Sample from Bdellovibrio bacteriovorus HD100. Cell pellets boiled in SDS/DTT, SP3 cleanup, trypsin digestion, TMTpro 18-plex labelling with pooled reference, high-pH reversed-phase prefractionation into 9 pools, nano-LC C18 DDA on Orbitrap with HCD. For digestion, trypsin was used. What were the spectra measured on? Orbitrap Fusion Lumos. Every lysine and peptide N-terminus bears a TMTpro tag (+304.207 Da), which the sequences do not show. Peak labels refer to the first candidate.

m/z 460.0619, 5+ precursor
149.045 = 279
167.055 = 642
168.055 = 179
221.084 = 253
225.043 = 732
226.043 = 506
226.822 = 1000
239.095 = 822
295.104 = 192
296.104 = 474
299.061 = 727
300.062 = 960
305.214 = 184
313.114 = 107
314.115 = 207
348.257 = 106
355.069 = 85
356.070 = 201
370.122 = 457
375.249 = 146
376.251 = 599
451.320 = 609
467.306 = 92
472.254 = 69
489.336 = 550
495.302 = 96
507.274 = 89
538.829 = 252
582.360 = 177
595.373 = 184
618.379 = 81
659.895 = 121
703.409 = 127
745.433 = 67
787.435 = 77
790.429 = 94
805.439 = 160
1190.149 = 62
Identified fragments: whole tag 305.214; a1 348.257; b1 376.251; y1 451.320; b2 489.336; y7++ 538.829; y2 582.360; y8++ 595.373; b3 618.379; y9++ 659.895; y10++ 703.409; b5 790.429
Possible sequences:
1) ALEGDTSEIGRPAIMK | 0.99
PTMs: only the fixed ones | Bond coverage: 10 of 15 | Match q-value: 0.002 | From protein: Elongation factor Tu (tuf, Q6MJ00) | Position in protein: 178-193 | Protein's organism: Bdellovibrio bacteriovorus | Observed mass: 2295.273 Da | Stretches of unproven order: G4-D5, G10-I14